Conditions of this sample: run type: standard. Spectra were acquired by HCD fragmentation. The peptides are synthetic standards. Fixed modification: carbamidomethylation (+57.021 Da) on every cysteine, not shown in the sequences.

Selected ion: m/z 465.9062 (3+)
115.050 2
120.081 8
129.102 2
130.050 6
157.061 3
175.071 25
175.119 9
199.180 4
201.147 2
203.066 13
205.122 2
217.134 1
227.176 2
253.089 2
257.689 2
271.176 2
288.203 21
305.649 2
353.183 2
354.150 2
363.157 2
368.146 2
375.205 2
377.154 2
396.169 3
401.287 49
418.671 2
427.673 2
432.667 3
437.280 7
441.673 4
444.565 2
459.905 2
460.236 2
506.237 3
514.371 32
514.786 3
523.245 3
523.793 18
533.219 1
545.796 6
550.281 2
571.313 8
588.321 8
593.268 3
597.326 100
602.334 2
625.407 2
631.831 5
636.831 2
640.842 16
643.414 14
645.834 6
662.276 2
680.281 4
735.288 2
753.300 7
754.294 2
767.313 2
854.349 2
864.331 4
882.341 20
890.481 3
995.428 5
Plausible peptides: {"DSFRSCELLLR": "firm, 99%"}
PTMs: only the fixed ones | Molecular formula: C59H98N18O19S | Error: -0.6 ppm | Bonds covered: 10 of 10 | Residues the ladder does not order: none
Peak annotations:
115.050 2 ?
120.081 8 Imm-F
129.102 2 ?
130.050 6 ?
157.061 3 ?
175.071 25 a2
175.119 9 y1
199.180 4 internal-LL-28
201.147 2 y3^2
203.066 13 b2
205.122 2 ?
217.134 1 ?
227.176 2 internal-LL
253.089 2 ?
257.689 2 y4^2
271.176 2 y2-17
288.203 21 y2
305.649 2 ?
353.183 2 ?
354.150 2 ?
363.157 2 ?
368.146 2 b6-18^2
375.205 2 ?
377.154 2 b6^2
396.169 3 ?
401.287 49 y3
418.671 2 ?
427.673 2 ?
432.667 3 b7-18^2
437.280 7 ?
441.673 4 b7^2
444.565 2 ?
459.905 2 p-18^3
460.236 2 p-17^3
506.237 3 b4
514.371 32 y4
514.786 3 y8-18^2
523.245 3 ?
523.793 18 y8^2
533.219 1 ?
545.796 6 ?
550.281 2 ?
571.313 8 ?
588.321 8 y9-18^2
593.268 3 b5
597.326 100 y9^2
602.334 2 ?
625.407 2 y5-18
631.831 5 ?
636.831 2 ?
640.842 16 y10^2
643.414 14 y5
645.834 6 ?
662.276 2 ?
680.281 4 ?
735.288 2 b6-18
753.300 7 b6
754.294 2 ?
767.313 2 ?
854.349 2 a7
864.331 4 b7-18
882.341 20 b7
890.481 3 y7
995.428 5 b8